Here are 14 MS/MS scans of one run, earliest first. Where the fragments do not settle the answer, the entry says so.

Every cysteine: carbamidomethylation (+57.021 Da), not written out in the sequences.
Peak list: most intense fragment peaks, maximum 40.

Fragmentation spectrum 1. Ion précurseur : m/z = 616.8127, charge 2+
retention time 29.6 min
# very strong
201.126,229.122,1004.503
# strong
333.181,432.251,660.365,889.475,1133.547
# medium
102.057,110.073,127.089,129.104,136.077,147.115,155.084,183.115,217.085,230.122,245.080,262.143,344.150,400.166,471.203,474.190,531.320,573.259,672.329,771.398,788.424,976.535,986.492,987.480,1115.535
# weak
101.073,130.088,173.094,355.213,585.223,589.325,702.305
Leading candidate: VEDTQEVVADK
Conf.: 0.99
Other candidates: nothing close
Matched intensity: 85%
Cleavages seen: 10 of 10
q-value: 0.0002
Residues whose order the peaks leave open: none
Ion assignments:
m/z 101.073: immonium Q
m/z 102.057: immonium E
m/z 129.104: y1-H2O
m/z 130.088: y1-NH3
m/z 147.115: y1
m/z 201.126: a2
m/z 217.085: int DT
m/z 229.122: b2
m/z 245.080: int ED
m/z 262.143: y2
m/z 333.181: y3
m/z 344.150: b3
m/z 432.251: y4
m/z 474.190: int EDTQ
m/z 531.320: y5
m/z 573.259: b5
m/z 660.365: y6
m/z 702.305: b6
m/z 771.398: y7-NH3
m/z 788.424: y7
m/z 889.475: y8
m/z 986.492: y9-H2O
m/z 987.480: y9-NH3
m/z 1004.503: y9
m/z 1115.535: y10-H2O
m/z 1133.547: y10

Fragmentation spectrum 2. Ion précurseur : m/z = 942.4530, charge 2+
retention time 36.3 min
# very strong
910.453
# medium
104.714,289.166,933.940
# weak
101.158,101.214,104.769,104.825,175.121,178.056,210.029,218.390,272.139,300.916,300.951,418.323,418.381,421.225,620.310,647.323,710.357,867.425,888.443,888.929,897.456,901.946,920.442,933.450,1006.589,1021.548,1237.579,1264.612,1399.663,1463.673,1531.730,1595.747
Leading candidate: YTRPEM[Oxidation]GNIWTTENR
Conf.: 0.90
Other candidates: nothing close
Matched intensity: 75%
Cleavages seen: 5 of 14
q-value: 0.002
Residues whose order the peaks leave open: Y1-R3, P4-E5, M6-W10, T11-E13
Ion assignments:
m/z 175.121: y1
m/z 272.139: y2-NH3
m/z 289.166: y2
m/z 421.225: b3
m/z 620.310: y5
m/z 647.323: b5
m/z 910.453: p-CH4SO(2+)
m/z 933.450: p-H2O(2+)
m/z 933.940: p-NH3(2+)
m/z 1237.579: y10
m/z 1463.673: y12
m/z 1531.730: b13-CH4SO
m/z 1595.747: b13

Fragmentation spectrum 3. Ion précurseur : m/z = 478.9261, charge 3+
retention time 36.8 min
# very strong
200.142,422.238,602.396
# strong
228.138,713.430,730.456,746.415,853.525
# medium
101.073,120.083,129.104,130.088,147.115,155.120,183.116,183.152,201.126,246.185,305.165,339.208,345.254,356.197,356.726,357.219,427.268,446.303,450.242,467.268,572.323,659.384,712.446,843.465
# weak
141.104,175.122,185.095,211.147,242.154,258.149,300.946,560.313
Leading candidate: VPVSM[Oxidation]FSVGPDRK
Conf.: 0.90
Other candidates: nothing close
Matched intensity: 7%
Cleavages seen: 3 of 12
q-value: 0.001
Source protein: Adenylosuccinate synthetase (purA, A0A1D2LGJ9)
Residues whose order the peaks leave open: V1-V8, P10-R12
Ion assignments:
m/z 120.083: immonium F
m/z 130.088: y1-NH3
m/z 147.115: y1
m/z 258.149: y4(2+)
m/z 572.323: y5

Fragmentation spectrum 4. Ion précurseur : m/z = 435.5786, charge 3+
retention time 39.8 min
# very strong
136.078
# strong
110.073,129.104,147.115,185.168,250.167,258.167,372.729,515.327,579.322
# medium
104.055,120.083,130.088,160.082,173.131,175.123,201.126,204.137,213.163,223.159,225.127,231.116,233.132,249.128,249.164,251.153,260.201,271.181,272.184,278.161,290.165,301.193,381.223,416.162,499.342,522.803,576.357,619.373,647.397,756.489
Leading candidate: YPYNGHITVLK
Conf.: 0.90
Other candidates: nothing close
Matched intensity: 29%
Cleavages seen: 3 of 10
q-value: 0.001
Residues whose order the peaks leave open: Y1-P2, Y3-V9
Ion assignments:
m/z 110.073: immonium H
m/z 130.088: y1-NH3
m/z 136.078: immonium Y
m/z 147.115: y1
m/z 233.132: a2
m/z 260.201: y2
m/z 522.803: y9(2+)

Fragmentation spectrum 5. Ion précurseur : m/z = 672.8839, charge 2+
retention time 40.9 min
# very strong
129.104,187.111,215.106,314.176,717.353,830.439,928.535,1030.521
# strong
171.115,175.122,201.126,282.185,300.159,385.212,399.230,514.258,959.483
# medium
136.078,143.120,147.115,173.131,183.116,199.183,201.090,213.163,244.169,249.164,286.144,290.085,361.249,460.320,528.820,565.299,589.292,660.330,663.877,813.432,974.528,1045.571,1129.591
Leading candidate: EAIKEIEALSNK
Conf.: 0.90
Other candidates: nothing close
Matched intensity: 12%
Cleavages seen: 4 of 11
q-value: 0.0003
Residues whose order the peaks leave open: E1-A2, K4-E7, A8-N11
Ion assignments:
m/z 147.115: y1
m/z 201.090: b2
m/z 314.176: b3
m/z 663.877: p-H2O(2+)
m/z 813.432: b7

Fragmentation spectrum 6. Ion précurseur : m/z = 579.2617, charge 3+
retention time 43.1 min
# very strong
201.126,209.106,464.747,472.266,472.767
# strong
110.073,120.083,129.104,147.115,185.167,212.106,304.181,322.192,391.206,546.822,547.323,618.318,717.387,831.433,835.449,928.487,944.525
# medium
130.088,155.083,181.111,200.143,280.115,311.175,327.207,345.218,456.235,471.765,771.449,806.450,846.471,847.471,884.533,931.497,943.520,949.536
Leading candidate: CFECGFEGEFKPTK
Conf.: 0.60
Other candidates: nothing close
Ion assignments:
m/z 120.083: immonium F
m/z 130.088: y1-NH3
m/z 147.115: y1
m/z 280.115: a2
m/z 327.207: y3-H2O
m/z 345.218: y3
m/z 806.450: y7

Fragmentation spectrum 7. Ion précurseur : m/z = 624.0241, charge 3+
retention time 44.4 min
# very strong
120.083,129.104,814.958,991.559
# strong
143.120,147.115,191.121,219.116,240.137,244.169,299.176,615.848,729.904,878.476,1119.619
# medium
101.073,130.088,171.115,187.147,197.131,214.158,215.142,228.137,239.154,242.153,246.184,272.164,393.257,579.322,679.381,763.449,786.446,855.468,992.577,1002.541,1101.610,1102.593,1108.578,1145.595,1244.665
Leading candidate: AGIGITLVDDKNVQTTPK
Conf.: 0.90
Other candidates: nothing close
Matched intensity: 43%
Cleavages seen: 8 of 17
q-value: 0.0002
Source protein: endopeptidase La (BTBSAS_30090, A0A1D2LHV6)
Residues whose order the peaks leave open: A1-I3, D9-T16
Ion assignments:
m/z 101.073: a2
m/z 129.104: y1-H2O
m/z 130.088: y1-NH3
m/z 147.115: y1
m/z 214.158: a3
m/z 228.137: int GIG
m/z 242.153: b3
m/z 244.169: y2
m/z 272.164: int GIT
m/z 299.176: b4
m/z 679.381: y12(2+)
m/z 729.904: y13(2+)
m/z 786.446: y14(2+)
m/z 814.958: y15(2+)
m/z 1145.595: y10
m/z 1244.665: y11

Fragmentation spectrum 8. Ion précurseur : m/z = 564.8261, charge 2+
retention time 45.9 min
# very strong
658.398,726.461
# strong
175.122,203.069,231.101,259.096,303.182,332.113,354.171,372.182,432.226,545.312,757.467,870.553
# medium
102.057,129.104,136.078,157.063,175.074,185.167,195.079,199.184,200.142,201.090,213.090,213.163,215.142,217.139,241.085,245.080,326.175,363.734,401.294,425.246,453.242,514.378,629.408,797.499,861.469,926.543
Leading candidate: EELVLIEQR
Conf.: 0.99
Other candidates: nothing close
Matched intensity: 60%
Cleavages seen: 7 of 8
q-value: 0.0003
Residues whose order the peaks leave open: none
Ion assignments:
m/z 102.057: a1
m/z 175.122: y1
m/z 185.167: int LV-CO
m/z 213.163: int LV
m/z 231.101: a2
m/z 241.085: b2-H2O
m/z 259.096: b2
m/z 303.182: y2
m/z 354.171: b3-H2O
m/z 372.182: b3
m/z 432.226: y3
m/z 453.242: b4-H2O
m/z 545.312: y4
m/z 658.398: y5
m/z 757.467: y6
m/z 870.553: y7
Likely also present: SDEAPDILIR [z=2] - b2 203.069, b3 332.113, y3 401.294, y4 514.378, y5 629.408, y6 726.461, y7 797.499, y8 926.543

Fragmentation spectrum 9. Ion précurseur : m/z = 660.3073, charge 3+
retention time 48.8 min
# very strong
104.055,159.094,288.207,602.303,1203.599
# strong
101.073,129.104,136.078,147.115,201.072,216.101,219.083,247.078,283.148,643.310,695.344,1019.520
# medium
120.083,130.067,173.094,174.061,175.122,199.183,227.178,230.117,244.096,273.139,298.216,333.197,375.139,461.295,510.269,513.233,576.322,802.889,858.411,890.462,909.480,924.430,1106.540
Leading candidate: MDQTNWPSEWQDKWK
Conf.: 0.99
Other candidates: nothing close
Matched intensity: 62%
Cleavages seen: 11 of 14
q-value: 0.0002
Source protein: ATP-dependent helicase (BTBSAS_10292, A0A1D2L254)
Residues whose order the peaks leave open: T4-N5, S8-E9, W10-Q11
Ion assignments:
m/z 101.073: immonium Q
m/z 104.055: immonium M
m/z 129.104: y1-H2O
m/z 147.115: y1
m/z 159.094: immonium W
m/z 216.101: int TN
m/z 219.083: a2
m/z 230.117: int QT
m/z 244.096: int DQ
m/z 247.078: b2
m/z 333.197: y2
m/z 375.139: b3
m/z 461.295: y3
m/z 576.322: y4
m/z 602.303: y9(2+)
m/z 695.344: y10(2+)
m/z 802.889: y12(2+)
m/z 858.411: y13-NH3(2+)
m/z 890.462: y6
m/z 924.430: y14(2+)
m/z 1106.540: y8
m/z 1203.599: y9

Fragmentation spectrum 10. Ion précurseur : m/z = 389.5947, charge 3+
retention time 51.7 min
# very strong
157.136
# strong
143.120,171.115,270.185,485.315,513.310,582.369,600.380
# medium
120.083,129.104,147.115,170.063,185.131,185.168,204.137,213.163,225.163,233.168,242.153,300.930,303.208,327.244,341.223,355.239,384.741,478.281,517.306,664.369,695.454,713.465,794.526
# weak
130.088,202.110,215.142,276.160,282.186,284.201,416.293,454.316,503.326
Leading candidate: AIGLVLPSLVGK
Conf.: 0.99
Other candidates: nothing close
Matched intensity: 78%
Cleavages seen: 10 of 11
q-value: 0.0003
Residues whose order the peaks leave open: A1-I2
Ion assignments:
m/z 129.104: y1-H2O
m/z 130.088: y1-NH3
m/z 143.120: int IG-CO
m/z 147.115: y1
m/z 157.136: a2
m/z 171.115: int IG
m/z 185.131: b2
m/z 185.168: int LV-CO
m/z 204.137: y2
m/z 213.163: int LV
m/z 242.153: b3
m/z 270.185: int GLV
m/z 284.201: int IGL
m/z 303.208: y3
m/z 327.244: a4
m/z 355.239: b4
m/z 416.293: y4
m/z 485.315: y5-H2O
m/z 503.326: y5
m/z 582.369: y6-H2O
m/z 600.380: y6
m/z 695.454: y7-H2O
m/z 713.465: y7
m/z 794.526: y8-H2O

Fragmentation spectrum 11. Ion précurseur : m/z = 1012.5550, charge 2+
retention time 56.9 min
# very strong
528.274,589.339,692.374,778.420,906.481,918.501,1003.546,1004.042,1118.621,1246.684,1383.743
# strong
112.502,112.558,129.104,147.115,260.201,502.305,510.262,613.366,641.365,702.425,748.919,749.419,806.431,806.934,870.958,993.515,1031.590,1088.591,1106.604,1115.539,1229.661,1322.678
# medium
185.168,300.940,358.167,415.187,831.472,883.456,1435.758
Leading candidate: LGIEDIHQSISELSGGQLK
Conf.: 0.99
Other candidates: nothing close
Matched intensity: 92%
Cleavages seen: 14 of 18
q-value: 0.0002
Source protein: ABC transporter ATP-binding protein (BTBSAS_140015, A0A1D2LAS6)
Residues whose order the peaks leave open: L1-I3, G15-Q17
Ion assignments:
m/z 129.104: y1-H2O
m/z 147.115: y1
m/z 260.201: y2
m/z 358.167: int IED
m/z 415.187: int GIED
m/z 502.305: y5
m/z 510.262: b5-H2O
m/z 528.274: b5
m/z 589.339: y6
m/z 613.366: a6
m/z 641.365: b6
m/z 692.374: y13(2+)
m/z 702.425: y7
m/z 748.919: y14(2+)
m/z 749.419: y14(2+) M+1
m/z 778.420: b7
m/z 806.431: y15(2+)
m/z 806.934: y15(2+) M+1
m/z 831.472: y8
m/z 870.958: y16(2+)
m/z 906.481: b8
m/z 918.501: y9
m/z 993.515: b9
m/z 1003.546: p-H2O(2+)
m/z 1004.042: p-NH3(2+)
m/z 1031.590: y10
m/z 1088.591: b10-H2O
m/z 1106.604: b10
m/z 1118.621: y11
m/z 1229.661: y12-NH3
m/z 1246.684: y12
m/z 1322.678: b12
m/z 1383.743: y13
m/z 1435.758: b13

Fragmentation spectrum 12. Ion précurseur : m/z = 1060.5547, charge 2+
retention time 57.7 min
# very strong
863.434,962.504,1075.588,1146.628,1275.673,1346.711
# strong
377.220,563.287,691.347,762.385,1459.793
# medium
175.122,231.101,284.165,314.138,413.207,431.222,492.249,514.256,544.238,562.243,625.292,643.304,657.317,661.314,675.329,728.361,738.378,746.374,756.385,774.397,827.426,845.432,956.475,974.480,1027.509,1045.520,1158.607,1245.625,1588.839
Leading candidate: VTTETELAEALVTAQADTTR
Conf.: 0.99
Other candidates: nothing close
Matched intensity: 90%
Cleavages seen: 15 of 19
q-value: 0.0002
Residues whose order the peaks leave open: V1-E4
Ion assignments:
m/z 175.122: y1
m/z 231.101: int TE
m/z 284.165: b3-H2O
m/z 377.220: y3
m/z 413.207: b4-H2O
m/z 431.222: b4
m/z 492.249: y4
m/z 514.256: b5-H2O
m/z 563.287: y5
m/z 643.304: b6-H2O
m/z 661.314: b6
m/z 691.347: y6
m/z 756.385: b7-H2O
m/z 762.385: y7
m/z 774.397: b7
m/z 827.426: b8-H2O
m/z 845.432: b8
m/z 863.434: y8
m/z 956.475: b9-H2O
m/z 962.504: y9
m/z 974.480: b9
m/z 1027.509: b10-H2O
m/z 1045.520: b10
m/z 1075.588: y10
m/z 1146.628: y11
m/z 1158.607: b11
m/z 1275.673: y12
m/z 1346.711: y13
m/z 1459.793: y14
m/z 1588.839: y15

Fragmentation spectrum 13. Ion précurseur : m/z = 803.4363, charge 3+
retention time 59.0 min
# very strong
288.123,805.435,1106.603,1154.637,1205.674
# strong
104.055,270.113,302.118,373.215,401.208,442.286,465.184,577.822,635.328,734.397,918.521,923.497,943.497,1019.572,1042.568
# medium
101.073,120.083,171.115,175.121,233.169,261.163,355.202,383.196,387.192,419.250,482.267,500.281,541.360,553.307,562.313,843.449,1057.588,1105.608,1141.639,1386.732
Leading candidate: TPQPISDLAVTMPTIYTEFKR
Conf.: 0.90
Other candidates: nothing close
Matched intensity: 28%
Cleavages seen: 6 of 20
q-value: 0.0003
Source protein: Pyruvate, phosphate dikinase (ppdK, A0A2X0QBX0)
Residues whose order the peaks leave open: T1-A9, T11-M12, T14-I15, Y16-K20
Ion assignments:
m/z 101.073: immonium Q
m/z 104.055: immonium M
m/z 120.083: immonium F
m/z 171.115: a2
m/z 175.121: y1
m/z 387.192: int SDLA
m/z 577.822: y9(2+)
m/z 734.397: y12-H2O(2+)
m/z 843.449: y6
m/z 923.497: b9
m/z 1057.588: y8
m/z 1105.608: b11-H2O
m/z 1154.637: y9
m/z 1386.732: y11

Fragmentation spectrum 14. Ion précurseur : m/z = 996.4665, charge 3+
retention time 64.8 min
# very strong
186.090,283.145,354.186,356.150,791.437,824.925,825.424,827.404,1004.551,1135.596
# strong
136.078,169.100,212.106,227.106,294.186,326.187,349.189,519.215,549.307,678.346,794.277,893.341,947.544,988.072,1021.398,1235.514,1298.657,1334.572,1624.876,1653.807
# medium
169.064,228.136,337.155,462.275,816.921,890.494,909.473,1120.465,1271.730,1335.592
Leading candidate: CEPYEDVQVDVPEEYMGGVIESLSSR
Conf.: 0.99
Other candidates: nothing close
Matched intensity: 58%
Cleavages seen: 16 of 25
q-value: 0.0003
Source protein: Large ribosomal subunit assembly factor BipA (typA, A0A1D2L7H3)
Residues whose order the peaks leave open: C1-D6, P12-E14, S24-R26
Ion assignments:
m/z 136.078: immonium Y
m/z 227.106: int EP
m/z 228.136: int VQ
m/z 349.189: y3
m/z 356.150: int PEE
m/z 462.275: y4
m/z 519.215: int EPYE
m/z 549.307: y5
m/z 678.346: y6
m/z 791.437: y7
m/z 794.277: b6
m/z 827.404: y15(2+)
m/z 890.494: y8
m/z 893.341: b7
m/z 947.544: y9
m/z 1004.551: y10
m/z 1021.398: b8
m/z 1120.465: b9
m/z 1135.596: y11
m/z 1235.514: b10
m/z 1298.657: y12
m/z 1334.572: b11
m/z 1653.807: y15

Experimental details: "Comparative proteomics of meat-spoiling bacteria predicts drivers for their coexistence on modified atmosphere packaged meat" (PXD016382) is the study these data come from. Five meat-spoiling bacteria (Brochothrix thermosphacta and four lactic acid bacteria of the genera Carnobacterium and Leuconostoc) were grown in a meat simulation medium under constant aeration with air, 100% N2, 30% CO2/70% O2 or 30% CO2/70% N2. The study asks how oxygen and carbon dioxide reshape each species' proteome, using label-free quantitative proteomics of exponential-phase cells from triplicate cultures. Protease used: trypsin. Fragmentation by HCD; spectra measured on Q Exactive HF-X.